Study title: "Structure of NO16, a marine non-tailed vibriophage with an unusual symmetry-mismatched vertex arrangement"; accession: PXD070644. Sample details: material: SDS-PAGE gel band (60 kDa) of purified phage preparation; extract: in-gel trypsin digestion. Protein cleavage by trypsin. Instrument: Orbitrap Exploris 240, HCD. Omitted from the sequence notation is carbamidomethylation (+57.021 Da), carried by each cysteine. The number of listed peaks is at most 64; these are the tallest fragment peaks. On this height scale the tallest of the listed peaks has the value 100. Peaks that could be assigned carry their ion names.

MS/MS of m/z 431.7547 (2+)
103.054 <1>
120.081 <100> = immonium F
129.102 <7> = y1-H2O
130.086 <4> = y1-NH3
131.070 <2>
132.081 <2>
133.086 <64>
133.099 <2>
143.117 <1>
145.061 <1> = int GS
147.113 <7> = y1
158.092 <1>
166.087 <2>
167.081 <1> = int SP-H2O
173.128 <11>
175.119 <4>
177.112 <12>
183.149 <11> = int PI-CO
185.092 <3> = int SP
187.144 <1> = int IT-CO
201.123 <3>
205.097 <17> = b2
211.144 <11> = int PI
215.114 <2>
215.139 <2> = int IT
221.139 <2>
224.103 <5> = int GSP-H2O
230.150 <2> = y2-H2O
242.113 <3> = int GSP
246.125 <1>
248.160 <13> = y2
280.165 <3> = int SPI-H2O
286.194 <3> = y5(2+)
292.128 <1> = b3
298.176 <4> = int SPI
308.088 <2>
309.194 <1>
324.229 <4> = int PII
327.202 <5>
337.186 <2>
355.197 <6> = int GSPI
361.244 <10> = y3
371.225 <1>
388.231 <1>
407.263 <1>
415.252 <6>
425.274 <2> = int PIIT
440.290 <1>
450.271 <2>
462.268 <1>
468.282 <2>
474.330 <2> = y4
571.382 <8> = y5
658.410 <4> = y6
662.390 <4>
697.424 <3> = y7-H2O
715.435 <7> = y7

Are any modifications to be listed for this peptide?
No, none to report.

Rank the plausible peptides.
FGSPIITK
Reliability: very strong

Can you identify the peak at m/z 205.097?
m/z 205.097 represents b2, namely the first 2 residues (FG), charge 1+.

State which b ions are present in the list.
b2 and b3.